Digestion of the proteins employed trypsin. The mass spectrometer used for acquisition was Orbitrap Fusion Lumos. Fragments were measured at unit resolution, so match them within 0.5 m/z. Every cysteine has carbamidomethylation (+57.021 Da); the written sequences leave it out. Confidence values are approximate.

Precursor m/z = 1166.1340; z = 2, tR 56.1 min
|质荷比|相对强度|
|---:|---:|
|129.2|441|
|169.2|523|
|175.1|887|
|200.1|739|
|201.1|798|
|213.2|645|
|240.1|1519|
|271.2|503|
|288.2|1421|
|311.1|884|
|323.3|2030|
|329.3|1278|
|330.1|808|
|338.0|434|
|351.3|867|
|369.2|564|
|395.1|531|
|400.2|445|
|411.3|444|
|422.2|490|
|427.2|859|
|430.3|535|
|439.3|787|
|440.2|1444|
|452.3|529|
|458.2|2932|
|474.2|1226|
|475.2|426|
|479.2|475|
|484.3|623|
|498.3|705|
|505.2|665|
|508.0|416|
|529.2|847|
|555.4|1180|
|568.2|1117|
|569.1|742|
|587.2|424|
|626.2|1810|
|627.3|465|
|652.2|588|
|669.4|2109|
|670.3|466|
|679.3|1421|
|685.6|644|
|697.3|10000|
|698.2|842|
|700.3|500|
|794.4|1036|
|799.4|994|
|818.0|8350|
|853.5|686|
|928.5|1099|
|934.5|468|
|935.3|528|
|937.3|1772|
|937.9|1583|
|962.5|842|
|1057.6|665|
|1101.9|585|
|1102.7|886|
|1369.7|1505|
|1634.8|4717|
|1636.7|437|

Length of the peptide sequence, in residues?
It contains 22 residues.

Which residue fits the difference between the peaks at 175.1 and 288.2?
Between the peaks lies a gap of 113.1, matching leucine or isoleucine (L/I), for which the residue mass is 113.1.

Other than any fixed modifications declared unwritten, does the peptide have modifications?
No.

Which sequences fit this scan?
KAEEPAAPPAPSKEEVLLGEIR (very strong, 99%)

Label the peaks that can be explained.
y1 175.1 | b2 200.1 | y2-NH3 271.2 | y2 288.2 | b3-H2O 311.1 | b3 329.3 | y3-NH3 400.2 | a4 430.3 | b4-H2O 440.2 | b4 458.2 | y4 474.2 | y4 iso1 475.2 | b5 555.4 | y5 587.2 | b6 626.2 | b6 iso1 627.3 | a7 669.4 | b7-H2O 679.3 | y12^2+ 685.6 | b7 697.3 | b7 iso1 698.2 | y6 700.3 | b8 794.4 | y7 799.4 | y15^2+ 818.0 | y16^2+ 853.5 | y8 928.5 | a10 934.5 | y18^2+ 937.9 | b10 962.5 | y9 1057.6 | y21^2+ 1101.9 | y12 1369.7 | y15 1634.8

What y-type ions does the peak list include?
y1, y2, y4, y5, y6, y7, y8, y9, y12, y15, y16, y18 and y21.

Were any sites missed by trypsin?
missed=2; after K1 and K13.

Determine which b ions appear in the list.
b2, b3, b4, b5, b6, b7, b8 and b10.